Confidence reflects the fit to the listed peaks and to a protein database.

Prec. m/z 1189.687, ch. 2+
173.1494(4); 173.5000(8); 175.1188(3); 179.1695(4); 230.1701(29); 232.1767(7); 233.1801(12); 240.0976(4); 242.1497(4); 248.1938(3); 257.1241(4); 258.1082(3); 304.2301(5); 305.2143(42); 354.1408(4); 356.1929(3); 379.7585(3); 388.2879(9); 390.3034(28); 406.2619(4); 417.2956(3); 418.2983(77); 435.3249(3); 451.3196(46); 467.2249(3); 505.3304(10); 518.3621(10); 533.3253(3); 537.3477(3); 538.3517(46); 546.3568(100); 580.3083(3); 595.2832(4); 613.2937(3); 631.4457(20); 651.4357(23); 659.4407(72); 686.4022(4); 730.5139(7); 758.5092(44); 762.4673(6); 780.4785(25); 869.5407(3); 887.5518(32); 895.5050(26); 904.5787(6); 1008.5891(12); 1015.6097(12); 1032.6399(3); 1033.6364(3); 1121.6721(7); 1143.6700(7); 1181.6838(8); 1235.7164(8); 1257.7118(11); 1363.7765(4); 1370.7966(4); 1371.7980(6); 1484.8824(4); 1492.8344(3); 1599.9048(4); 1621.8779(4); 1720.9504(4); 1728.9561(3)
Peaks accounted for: y_1 451.3196; y_2 538.3517; y_3 651.4357; y_4 780.4785; y_5 895.5050; y_6 1008.5891; y_7 1121.6721; y_8 1235.7164; y_9 1363.7765; b_1 418.2983; b_2 546.3568; b_3 659.4407; b_4 758.5092; b_5 887.5518; b_6 1015.6097; b_7 1143.6700; b_8 1257.7118; b_9 1370.7966; y_4-H2O 762.4673; b_5-H2O 869.5407; a_1 390.3034; a_2 518.3621; a_3 631.4457; a_4 730.5139; internal EQ-H2O 240.0976; internal QI 242.1497; internal QQ 257.1241; internal EQ 258.1082; internal QNL 356.1929; whole tag 305.2143; b_9 13C 1371.7980
Peptide call: (+304.21)-LQIVEQQNLIDELSK(+304.21) (99%)
Modified residues: a TMTpro tag on the N-terminus and a TMTpro tag on K15
Formula: C93[13C]14H182N22[15N]4O33
Matched intensity: 80%
Bonds covered: 14 of 14
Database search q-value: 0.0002
Observed mass: 2377.359 Da

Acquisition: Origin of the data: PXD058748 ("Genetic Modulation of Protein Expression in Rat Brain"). In terms of species, the sample is from Rattus norvegicus. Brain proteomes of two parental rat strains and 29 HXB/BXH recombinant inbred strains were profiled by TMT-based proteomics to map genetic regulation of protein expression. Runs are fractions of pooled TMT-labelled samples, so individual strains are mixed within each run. Recorded for this sample: material: whole brain. Protease for the digest: trypsin. The fragmentation method was HCD, and the measurements were made on Orbitrap Fusion.